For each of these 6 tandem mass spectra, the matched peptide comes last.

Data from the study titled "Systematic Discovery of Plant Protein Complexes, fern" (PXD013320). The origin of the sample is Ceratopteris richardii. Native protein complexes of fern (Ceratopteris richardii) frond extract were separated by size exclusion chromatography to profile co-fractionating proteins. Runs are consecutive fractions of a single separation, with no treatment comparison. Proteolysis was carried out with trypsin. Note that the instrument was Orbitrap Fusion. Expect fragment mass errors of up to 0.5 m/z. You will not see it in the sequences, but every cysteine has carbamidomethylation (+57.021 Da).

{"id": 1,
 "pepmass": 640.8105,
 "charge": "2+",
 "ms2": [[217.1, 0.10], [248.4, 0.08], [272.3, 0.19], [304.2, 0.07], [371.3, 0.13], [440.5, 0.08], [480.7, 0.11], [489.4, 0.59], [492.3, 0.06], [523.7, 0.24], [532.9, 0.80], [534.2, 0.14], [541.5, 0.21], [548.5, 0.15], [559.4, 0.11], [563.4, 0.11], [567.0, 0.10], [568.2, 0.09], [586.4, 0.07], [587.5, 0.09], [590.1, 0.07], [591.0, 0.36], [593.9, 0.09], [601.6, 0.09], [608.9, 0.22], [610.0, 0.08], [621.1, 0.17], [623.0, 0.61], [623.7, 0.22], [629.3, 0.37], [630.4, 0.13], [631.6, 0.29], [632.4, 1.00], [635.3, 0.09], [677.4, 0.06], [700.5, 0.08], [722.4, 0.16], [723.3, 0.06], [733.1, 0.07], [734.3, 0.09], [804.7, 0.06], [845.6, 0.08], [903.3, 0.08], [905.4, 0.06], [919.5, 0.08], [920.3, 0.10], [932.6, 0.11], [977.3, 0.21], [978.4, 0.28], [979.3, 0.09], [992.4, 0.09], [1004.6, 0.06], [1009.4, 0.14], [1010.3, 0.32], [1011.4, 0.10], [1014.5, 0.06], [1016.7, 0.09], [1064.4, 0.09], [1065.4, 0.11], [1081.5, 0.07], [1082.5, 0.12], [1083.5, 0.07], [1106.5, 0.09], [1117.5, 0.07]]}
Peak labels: 272.3 is y2 +PR, 371.3 is y3 +V, 635.3 is y5 +TY, 722.4 is y6 +S, 977.3 is y9 +PSA, 489.4 is y9++, 1064.4 is y10 +S, 532.9 is y10++, 217.1 is b2 +SE, 304.2 is b3 +S, 559.4 is b6 +PSA, 1009.4 is b10, 1106.5 is b11 +P, 723.3 is y6 iso1
Leading candidate: SESPSASTYVPR (99%)
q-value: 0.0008
Protein's organism: Ceratopteris richardii

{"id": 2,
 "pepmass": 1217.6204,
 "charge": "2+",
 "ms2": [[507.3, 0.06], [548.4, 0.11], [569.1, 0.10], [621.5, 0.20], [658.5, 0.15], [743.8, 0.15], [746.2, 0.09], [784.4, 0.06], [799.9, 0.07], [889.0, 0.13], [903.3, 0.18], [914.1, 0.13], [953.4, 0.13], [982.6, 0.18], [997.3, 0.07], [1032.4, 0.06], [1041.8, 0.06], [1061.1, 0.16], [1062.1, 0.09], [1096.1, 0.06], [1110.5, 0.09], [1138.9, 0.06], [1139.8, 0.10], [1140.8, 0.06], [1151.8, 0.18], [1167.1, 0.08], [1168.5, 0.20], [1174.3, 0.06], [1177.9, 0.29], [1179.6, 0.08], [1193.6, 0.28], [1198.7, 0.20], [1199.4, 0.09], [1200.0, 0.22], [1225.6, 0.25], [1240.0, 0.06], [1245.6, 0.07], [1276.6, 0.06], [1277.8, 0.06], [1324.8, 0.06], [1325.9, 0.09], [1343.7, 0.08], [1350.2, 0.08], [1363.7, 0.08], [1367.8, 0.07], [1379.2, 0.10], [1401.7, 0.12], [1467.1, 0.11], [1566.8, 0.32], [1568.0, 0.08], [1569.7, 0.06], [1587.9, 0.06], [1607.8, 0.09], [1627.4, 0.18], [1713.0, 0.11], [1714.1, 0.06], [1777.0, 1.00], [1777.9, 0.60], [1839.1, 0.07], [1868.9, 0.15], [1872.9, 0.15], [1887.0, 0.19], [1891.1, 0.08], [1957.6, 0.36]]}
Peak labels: 548.4 is y4, 1324.8 is y11, 1566.8 is y13 +EI, 1777.0 is y15 +PI, 889.0 is y15++, 1174.3 is y21++, 1887.0 is b18, 1872.9 is y16-NH3, 1868.9 is b18-H2O, 658.5 is b7 or y5-H2O, 1568.0 is y13 iso1, 1777.9 is y15 iso1
Leading candidate: SDLGTALPIEIM[Oxidation]PAGEFQPLYR (90%)
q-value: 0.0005
Protein's organism: Ceratopteris richardii

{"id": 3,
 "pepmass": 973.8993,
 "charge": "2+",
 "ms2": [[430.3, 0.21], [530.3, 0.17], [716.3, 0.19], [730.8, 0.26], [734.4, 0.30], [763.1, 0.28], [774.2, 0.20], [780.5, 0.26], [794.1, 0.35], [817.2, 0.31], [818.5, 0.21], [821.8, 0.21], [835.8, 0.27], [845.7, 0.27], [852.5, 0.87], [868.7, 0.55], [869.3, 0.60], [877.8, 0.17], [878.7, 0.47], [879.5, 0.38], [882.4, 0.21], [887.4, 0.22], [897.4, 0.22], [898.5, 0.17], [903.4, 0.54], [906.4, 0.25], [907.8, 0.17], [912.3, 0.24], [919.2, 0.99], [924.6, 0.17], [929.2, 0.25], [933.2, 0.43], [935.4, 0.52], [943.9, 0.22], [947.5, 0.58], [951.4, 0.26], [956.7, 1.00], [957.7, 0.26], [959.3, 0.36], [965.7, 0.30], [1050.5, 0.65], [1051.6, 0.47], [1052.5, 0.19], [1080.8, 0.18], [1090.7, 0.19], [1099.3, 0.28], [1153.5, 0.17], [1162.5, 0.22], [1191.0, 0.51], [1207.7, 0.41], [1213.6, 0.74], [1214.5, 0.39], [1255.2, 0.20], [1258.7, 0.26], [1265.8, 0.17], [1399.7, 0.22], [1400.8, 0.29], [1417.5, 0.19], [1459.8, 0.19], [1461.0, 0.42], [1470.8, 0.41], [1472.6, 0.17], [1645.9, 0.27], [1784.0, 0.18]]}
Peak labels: 1050.5 is y9, 1213.6 is y10 +Y, 1399.7 is y11 +W, 1470.8 is y12 +A, 734.4 is b6, 897.4 is b7 +Y, 530.3 is b5-H2O, 716.3 is b6-H2O, 879.5 is b7-H2O, 1051.6 is y9 iso1, 1214.5 is y10 iso1
Leading candidate: ESMEAWYMDDSALDQR (90%)
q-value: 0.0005
Protein's organism: Ceratopteris richardii

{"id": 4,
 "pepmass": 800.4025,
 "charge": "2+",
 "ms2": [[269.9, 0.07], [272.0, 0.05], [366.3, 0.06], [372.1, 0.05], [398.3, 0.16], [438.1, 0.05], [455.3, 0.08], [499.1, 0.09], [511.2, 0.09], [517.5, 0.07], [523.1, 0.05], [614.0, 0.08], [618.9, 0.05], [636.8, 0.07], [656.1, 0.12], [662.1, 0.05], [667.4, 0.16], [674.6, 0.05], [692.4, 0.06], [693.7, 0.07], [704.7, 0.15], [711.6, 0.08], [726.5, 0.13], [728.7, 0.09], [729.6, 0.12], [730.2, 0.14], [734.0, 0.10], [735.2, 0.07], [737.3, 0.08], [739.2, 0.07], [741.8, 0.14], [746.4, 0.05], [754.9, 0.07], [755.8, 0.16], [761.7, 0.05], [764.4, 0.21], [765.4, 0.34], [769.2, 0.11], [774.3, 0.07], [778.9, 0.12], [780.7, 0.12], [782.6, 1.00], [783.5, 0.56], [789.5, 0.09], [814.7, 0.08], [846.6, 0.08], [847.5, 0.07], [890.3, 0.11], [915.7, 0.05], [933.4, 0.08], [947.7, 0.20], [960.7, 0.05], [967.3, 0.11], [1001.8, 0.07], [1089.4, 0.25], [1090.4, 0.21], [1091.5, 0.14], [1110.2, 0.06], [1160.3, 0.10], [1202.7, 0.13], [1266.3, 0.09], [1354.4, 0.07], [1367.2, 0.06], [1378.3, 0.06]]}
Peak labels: 789.5 is y7, 933.4 is y9 +SG, 1089.4 is y11 +GV, 1202.7 is y12 +I, 398.3 is b5, 511.2 is b6 +I, 667.4 is b8 +GV, 726.5 is a9, 1090.4 is y11 iso1
Leading candidate: AGAVVIGVSGDSSESHK (90%)
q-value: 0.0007
Protein's organism: Ceratopteris richardii

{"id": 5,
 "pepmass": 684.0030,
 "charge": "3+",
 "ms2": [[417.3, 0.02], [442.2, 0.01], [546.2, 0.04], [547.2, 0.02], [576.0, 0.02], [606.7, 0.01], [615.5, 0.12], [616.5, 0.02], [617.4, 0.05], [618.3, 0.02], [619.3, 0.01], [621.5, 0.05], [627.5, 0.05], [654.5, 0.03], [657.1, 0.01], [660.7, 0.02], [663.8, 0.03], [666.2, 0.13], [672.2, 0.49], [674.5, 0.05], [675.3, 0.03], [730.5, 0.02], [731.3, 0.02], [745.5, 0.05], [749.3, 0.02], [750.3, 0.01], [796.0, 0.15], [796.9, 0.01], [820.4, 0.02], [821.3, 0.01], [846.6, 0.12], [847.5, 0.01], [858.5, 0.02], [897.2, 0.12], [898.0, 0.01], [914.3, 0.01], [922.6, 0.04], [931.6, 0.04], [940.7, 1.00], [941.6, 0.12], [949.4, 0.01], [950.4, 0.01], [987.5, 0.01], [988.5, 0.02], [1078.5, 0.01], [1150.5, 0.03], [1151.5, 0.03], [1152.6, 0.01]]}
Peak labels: 745.5 is y13++, 796.0 is y14++ +T, 846.6 is y15++ +T, 897.2 is y16++ +T, 940.7 is y17++ +S, 627.5 is y17+++, 674.5 is b13++, 931.6 is y17-H2O++, 672.2 is b7-H2O or y12-H2O++
Leading candidate: AVSTTTEESVQDVSTDKPR (90%)
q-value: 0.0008
Protein's organism: Ceratopteris richardii

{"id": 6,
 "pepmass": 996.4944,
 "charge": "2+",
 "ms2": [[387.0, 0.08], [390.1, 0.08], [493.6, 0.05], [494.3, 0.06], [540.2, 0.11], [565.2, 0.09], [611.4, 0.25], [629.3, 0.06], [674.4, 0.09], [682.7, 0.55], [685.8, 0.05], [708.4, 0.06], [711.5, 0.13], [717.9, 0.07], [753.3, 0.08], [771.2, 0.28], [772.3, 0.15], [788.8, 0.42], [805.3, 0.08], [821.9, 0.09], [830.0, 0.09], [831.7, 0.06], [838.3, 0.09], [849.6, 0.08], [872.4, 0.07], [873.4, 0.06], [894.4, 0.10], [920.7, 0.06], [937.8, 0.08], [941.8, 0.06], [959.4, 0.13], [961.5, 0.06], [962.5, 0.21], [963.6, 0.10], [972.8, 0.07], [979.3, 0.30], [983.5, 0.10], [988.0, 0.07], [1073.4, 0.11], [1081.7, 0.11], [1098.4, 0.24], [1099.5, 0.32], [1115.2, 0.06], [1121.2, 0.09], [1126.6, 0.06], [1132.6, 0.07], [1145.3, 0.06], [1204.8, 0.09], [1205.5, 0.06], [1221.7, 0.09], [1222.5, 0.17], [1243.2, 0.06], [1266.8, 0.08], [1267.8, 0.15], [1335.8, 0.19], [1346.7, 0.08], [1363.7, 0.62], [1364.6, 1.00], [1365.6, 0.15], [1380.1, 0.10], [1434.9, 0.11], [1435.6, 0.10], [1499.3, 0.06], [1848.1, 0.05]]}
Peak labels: 674.4 is y6, 771.2 is y7 +P, 872.4 is y8 +T, 1098.4 is y10 +PE, 1266.8 is y12 +PA, 1363.7 is y13 +P, 682.7 is y13++, 1434.9 is y14 +A, 717.9 is y14++, 629.3 is b6, 894.4 is b9 +PPA, 1221.7 is b12 +PET, 387.0 is y3-H2O, 753.3 is y7-H2O, 983.5 is y9-H2O, 1346.7 is y13-NH3, 540.2 is b5-H2O, 611.4 is b6-H2O, 708.4 is b7-H2O, 805.3 is b8-H2O, 772.3 is y7 iso1
Leading candidate: ELTVDAPPAPETPPATEEK (90%)
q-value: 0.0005
Protein's organism: Ceratopteris richardii